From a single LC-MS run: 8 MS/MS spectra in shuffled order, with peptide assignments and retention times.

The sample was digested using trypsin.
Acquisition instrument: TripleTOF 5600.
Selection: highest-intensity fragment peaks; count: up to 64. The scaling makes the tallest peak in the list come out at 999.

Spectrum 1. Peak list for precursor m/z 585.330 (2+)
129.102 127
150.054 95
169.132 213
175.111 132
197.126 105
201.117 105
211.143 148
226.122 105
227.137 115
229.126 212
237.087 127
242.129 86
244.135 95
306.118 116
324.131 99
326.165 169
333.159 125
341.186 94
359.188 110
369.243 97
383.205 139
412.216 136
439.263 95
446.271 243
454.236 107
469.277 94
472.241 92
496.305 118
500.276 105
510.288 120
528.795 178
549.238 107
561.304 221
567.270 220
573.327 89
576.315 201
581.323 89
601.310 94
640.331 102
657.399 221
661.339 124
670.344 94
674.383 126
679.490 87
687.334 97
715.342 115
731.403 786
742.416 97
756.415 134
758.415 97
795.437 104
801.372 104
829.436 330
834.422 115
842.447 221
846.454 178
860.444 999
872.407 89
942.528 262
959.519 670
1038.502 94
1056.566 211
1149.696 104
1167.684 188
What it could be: {"LPVEGIDLSAR": "99%"}
Peaks accounted for:
  446.271 y4
  561.304 y5 +D
  674.383 y6 +I
  731.403 y7 +G
  860.444 y8 +E
  959.519 y9 +V
  1056.566 y10 +P
  528.795 y10^2
  211.143 b2 +LP
  439.263 b4 +VE
  229.126 y2-NH3
  842.447 y8-H2O
  576.315 precursor-H2O^2
Recorded at 105.2 min

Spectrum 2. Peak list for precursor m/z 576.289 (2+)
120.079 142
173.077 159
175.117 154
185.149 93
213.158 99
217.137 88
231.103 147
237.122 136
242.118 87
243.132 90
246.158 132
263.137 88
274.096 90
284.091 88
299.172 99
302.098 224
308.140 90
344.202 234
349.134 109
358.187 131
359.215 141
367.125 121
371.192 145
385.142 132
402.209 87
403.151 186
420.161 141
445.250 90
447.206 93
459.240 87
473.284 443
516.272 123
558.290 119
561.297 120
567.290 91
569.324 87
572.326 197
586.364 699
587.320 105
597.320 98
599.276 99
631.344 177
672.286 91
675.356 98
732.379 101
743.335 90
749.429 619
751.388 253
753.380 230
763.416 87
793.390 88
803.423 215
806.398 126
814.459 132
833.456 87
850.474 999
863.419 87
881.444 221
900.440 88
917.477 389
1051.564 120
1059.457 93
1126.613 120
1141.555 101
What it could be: {"DGETYLNLAR": "99%"}
Peaks accounted for:
  175.117 y1 +R
  246.158 y2 +A
  473.284 y4 +NL
  586.364 y5 +L
  749.429 y6 +Y
  850.474 y7 +T
  302.098 b3 +DGE
  403.151 b4 +T
  833.456 y7-NH3
  284.091 b3-H2O
  385.142 b4-H2O
  567.290 precursor-H2O^2
  299.172 internal NLA
Recorded at 86.5 min

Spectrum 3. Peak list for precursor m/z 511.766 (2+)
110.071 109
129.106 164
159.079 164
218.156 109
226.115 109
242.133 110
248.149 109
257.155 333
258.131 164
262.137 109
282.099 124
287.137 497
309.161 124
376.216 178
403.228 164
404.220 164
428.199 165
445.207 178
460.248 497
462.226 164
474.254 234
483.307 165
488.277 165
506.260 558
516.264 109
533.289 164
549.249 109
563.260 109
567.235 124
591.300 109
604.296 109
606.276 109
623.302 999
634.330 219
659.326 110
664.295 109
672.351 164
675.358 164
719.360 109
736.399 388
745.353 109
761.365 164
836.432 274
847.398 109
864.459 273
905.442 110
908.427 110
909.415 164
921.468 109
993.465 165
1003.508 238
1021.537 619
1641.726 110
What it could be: {"TGQLYGQQK": "99%"}
Peaks accounted for:
  403.228 y3 +QQK
  460.248 y4 +G
  623.302 y5 +Y
  736.399 y6 +L
  864.459 y7 +Q
  921.468 y8 +G
  159.079 b2 +TG
  287.137 b3 +Q
  606.276 y5-NH3
  719.360 y6-NH3
Recorded at 18.5 min

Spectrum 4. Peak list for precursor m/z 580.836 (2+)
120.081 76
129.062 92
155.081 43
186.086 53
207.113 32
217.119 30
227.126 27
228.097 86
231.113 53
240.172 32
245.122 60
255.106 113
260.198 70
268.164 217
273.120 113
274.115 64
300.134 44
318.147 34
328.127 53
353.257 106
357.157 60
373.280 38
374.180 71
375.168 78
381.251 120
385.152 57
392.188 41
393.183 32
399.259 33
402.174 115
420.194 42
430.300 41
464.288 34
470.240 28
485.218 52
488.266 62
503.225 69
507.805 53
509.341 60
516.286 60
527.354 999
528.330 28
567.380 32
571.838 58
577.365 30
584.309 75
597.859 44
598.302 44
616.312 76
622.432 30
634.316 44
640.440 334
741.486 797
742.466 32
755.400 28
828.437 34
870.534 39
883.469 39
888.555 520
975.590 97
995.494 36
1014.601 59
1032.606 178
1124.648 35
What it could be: {"GAGSFTLPGLLK": "99%"}
Peaks accounted for:
  260.198 y2 +LK
  373.280 y3 +L
  430.300 y4 +G
  527.354 y5 +P
  640.440 y6 +L
  741.486 y7 +T
  888.555 y8 +F
  975.590 y9 +S
  1032.606 y10 +G
  186.086 b3 +GAG
  273.120 b4 +S
  634.316 b7 +FTL
  1014.601 y10-H2O
  507.805 y10-H2O^2
  255.106 b4-H2O
  402.174 b5-H2O
  503.225 b6-H2O
  616.312 b7-H2O
  883.469 b10-H2O
  571.838 precursor-H2O^2
  155.081 internal PG
  268.164 internal LPG
  381.251 internal LPGL
  120.081 immonium F
Recorded at 147.6 min

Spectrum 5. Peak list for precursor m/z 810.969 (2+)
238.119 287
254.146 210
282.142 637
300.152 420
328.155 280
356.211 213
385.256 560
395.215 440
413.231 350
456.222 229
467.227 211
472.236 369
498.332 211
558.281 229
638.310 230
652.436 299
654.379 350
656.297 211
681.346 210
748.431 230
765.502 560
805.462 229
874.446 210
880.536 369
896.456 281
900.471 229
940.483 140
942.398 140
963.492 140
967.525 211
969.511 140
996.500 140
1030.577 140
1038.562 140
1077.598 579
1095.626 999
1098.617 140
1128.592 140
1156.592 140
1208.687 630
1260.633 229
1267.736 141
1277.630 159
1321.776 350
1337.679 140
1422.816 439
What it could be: {"PTTLLQSDLPGLPLR": "99%"}
Peaks accounted for:
  385.256 y3 +PLR
  498.332 y4 +L
  765.502 y7 +LPG
  880.536 y8 +D
  1095.626 y10 +QS
  1208.687 y11 +L
  1321.776 y12 +L
  1422.816 y13 +T
  300.152 b3 +PTT
  413.231 b4 +L
  654.379 b6 +LQ
  969.511 b9 +SDL
  1077.598 y10-H2O
  282.142 b3-H2O
Recorded at 160.2 min

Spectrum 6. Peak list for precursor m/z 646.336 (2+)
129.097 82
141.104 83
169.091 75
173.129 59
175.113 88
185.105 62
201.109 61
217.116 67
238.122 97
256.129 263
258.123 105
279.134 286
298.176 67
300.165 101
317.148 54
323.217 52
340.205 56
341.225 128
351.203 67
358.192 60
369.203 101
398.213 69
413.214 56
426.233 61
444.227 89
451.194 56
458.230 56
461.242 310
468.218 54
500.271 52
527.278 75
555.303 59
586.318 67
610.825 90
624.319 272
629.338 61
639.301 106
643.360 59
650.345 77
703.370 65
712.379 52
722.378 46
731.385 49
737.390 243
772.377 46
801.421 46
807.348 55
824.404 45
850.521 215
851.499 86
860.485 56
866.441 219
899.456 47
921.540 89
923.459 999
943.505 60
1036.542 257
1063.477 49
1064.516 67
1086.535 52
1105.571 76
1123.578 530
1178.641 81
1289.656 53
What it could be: {"APSIGELYGSAAR": "99%"}
Peaks accounted for:
  461.242 y5
  624.319 y6 +Y
  737.390 y7 +L
  369.203 y7^2
  866.441 y8 +E
  923.459 y9 +G
  1036.542 y10 +I
  1123.578 y11 +S
  610.825 y12^2 +P
  256.129 b3 +APS
  426.233 b5 +IG
  300.165 y3-NH3
  444.227 y5-NH3
  1105.571 y11-H2O
  238.122 b3-H2O
  351.203 b4-H2O
  650.345 b7-H2O
  141.104 a2
  298.176 internal PSI
Recorded at 93.1 min

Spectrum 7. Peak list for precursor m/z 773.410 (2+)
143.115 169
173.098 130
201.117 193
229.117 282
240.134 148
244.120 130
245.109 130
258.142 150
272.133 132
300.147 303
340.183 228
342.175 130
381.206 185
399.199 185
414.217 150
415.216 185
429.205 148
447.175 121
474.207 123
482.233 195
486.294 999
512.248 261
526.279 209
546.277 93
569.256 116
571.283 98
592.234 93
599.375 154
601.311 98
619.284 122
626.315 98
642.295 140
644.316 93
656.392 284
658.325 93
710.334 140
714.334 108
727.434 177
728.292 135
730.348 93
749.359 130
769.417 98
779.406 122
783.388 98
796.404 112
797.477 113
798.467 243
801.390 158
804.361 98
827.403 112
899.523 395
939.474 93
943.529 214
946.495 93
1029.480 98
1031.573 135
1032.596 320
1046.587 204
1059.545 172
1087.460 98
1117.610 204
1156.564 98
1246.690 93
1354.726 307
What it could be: {"DIAEAFTAAGLPLEK": "99%"}
Peaks accounted for:
  486.294 y4
  599.375 y5 +L
  656.392 y6 +G
  727.434 y7 +A
  798.467 y8 +A
  899.523 y9 +T
  1046.587 y10 +F
  1117.610 y11 +A
  1246.690 y12 +E
  229.117 b2 +DI
  429.205 b4 +AE
  258.142 y2-H2O
  482.233 b5-H2O
  730.348 b7-H2O
  801.390 b8-H2O
Recorded at 153.6 min

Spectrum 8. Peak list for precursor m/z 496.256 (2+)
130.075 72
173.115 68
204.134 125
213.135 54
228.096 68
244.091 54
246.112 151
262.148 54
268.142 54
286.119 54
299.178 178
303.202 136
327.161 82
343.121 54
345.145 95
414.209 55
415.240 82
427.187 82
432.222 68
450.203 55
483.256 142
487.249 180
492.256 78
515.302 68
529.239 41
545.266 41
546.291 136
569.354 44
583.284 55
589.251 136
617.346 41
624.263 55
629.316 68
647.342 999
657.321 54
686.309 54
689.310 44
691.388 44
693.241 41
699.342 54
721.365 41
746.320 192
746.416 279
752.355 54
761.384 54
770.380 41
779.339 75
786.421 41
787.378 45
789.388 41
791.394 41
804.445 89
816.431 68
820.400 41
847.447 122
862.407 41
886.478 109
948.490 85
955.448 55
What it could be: {"SGTVTNEVGK": "99%"}
Peaks accounted for:
  204.134 y2 +GK
  303.202 y3 +V
  546.291 y5 +NE
  647.342 y6 +T
  746.416 y7 +V
  847.447 y8 +T
  246.112 b3 +SGT
  689.310 b7
  629.316 y6-H2O
  886.478 y9-H2O
  228.096 b3-H2O
  327.161 b4-H2O
  770.380 b8-H2O
  487.249 precursor-H2O^2
  244.091 internal NE
Recorded at 17.6 min